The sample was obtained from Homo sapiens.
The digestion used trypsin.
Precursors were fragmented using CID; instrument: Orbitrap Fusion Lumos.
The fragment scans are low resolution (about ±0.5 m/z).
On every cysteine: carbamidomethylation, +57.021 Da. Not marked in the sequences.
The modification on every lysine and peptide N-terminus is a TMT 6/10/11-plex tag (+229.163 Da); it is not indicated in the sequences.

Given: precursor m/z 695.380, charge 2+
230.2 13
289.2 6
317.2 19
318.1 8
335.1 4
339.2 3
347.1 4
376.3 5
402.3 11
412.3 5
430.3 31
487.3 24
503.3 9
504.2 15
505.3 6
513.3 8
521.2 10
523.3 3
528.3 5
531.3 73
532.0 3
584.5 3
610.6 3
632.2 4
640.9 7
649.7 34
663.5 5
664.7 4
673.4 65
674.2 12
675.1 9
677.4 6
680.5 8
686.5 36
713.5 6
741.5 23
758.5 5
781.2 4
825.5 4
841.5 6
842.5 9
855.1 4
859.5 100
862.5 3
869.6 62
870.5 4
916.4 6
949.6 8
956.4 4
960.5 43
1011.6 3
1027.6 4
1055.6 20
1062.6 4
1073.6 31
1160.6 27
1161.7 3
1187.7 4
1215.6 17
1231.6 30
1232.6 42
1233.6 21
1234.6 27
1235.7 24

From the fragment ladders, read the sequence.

Converting the precursor at m/z 695.380 (2+) to neutral mass gives 1388.745 Da.

y ladder as read from the C-terminus, with water plus a proton (19.018) as the base:
y2 335.1: +316.1 = a gap, perhaps C(+57.02) + R
y3 521.2: +186.1 = W
y(n) 859.5: +338.3 = residues left unassigned
y(n) 960.5: +101.0 = T
y(n) 1073.6: +113.1 = L/I
From the last y ion to the whole peptide (MH+): 316.2 = S with the terminal +229.16

From a start of one proton (1.007), the b ions read from the N-terminal end:
b1 317.2: +316.2 = S with the terminal +229.16
b2 430.3: +113.1 = L/I
b3 531.3: +101.0 = T
b5 741.5: +210.2 = a gap, perhaps L/I + P
b6 869.6: +128.1 = Q
b7 1055.6: +186.0 = W
b8 1215.6: +160.0 = C(+57.02)
What is left from the last b ion to MH+ less water: 156.1 = R

These singly charged ions give only part of the sequence: SLT[210.2]QWCR. L is written for L/I.

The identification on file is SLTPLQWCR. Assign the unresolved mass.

The gap of 210.2 is PL, calculated 210.137.
The peptide's calculated mass is 1388.744 Da.

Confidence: almost certain
Marked peaks: 289.2 a1, 317.2 b1, 335.1 y2, 402.3 a2, 412.3 b2-H2O, 430.3 b2, 503.3 a3, 504.2 y3-NH3, 505.3 y3-NH3 isotope, 513.3 b3-H2O, 521.2 y3, 531.3 b3, 632.2 y4-NH3, 686.5 precursor-H2O²⁺, 713.5 a5, 741.5 b5, 842.5 y6-NH3, 859.5 y6, 869.6 b6, 870.5 b6 isotope, 960.5 y7, 1027.6 a7, 1055.6 b7, 1073.6 y8, 1187.7 a8, 1215.6 b8